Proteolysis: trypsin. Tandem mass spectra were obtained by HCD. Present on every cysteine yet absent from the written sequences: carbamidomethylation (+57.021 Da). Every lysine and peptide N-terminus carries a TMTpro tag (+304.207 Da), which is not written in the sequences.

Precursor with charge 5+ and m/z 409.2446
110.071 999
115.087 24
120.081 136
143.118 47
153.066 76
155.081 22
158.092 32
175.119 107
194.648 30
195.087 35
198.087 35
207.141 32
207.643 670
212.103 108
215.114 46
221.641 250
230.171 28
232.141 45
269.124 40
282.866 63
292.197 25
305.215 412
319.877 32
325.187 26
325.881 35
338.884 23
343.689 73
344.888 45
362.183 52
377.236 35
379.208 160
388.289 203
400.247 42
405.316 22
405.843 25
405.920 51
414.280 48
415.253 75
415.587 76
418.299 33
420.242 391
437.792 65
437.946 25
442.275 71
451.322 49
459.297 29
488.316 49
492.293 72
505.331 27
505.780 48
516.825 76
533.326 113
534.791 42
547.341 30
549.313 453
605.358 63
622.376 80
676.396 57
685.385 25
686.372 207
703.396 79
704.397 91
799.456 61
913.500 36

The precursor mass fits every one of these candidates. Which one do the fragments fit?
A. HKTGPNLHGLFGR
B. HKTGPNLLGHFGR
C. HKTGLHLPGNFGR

Option A, HKTGPNLHGLFGR. Number of matched b and y ions: 21 for A, 19 for B and 12 for C.

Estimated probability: 99%
Peak identities:
m/z 110.071: immonium H
m/z 120.081: immonium F
m/z 155.081: int GP
m/z 158.092: y1-NH3
m/z 175.119: y1
m/z 195.087: int HG
m/z 212.103: int PN
m/z 215.114: y2-NH3
m/z 221.641: b1^2
m/z 232.141: y2
m/z 269.124: int GPN
m/z 292.197: b2^3
m/z 305.215: tag ion
m/z 325.187: int PNL
m/z 325.881: b3^3
m/z 343.689: y6^2
m/z 344.888: b4^3
m/z 362.183: y3-NH3
m/z 377.236: b5^3
m/z 379.208: y3
m/z 405.843: parent-NH3^5
m/z 414.280: a1
m/z 415.253: b6^3
m/z 415.587: b6^3+i
m/z 437.792: b2^2
m/z 442.275: b1
m/z 488.316: b3^2
m/z 492.293: y4
m/z 505.780: y9^2
m/z 516.825: b4^2
m/z 549.313: y5
m/z 622.376: b6^2
m/z 686.372: y6
m/z 799.456: y7
m/z 913.500: y8